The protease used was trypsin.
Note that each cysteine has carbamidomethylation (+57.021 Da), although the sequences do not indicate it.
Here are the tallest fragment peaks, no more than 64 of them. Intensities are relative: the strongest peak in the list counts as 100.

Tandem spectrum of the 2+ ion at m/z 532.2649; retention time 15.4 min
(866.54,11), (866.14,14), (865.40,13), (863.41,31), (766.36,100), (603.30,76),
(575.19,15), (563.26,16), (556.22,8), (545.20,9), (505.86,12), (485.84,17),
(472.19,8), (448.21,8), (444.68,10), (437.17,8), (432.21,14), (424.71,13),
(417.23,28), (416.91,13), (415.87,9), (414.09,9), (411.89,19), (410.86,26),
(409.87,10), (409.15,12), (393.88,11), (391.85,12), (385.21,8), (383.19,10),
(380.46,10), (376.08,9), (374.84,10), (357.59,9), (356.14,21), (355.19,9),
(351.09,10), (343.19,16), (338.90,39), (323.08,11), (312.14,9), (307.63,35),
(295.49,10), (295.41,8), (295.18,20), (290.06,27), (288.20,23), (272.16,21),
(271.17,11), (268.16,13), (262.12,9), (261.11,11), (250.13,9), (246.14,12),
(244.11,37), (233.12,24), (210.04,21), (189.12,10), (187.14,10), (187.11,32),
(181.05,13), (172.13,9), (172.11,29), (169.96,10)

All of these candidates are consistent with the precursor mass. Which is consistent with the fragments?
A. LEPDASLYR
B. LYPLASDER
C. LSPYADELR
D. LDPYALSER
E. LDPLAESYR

The answer is C. Count the b and y ions that match: 0 for A, 0 for B, 5 for C, 0 for D and 0 for E.

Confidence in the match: firm
Fragment matches: 271.17 is y2-NH3 | 288.20 is y2 | 432.21 is y7++ | 603.30 is y5 | 766.36 is y6 | 863.41 is y7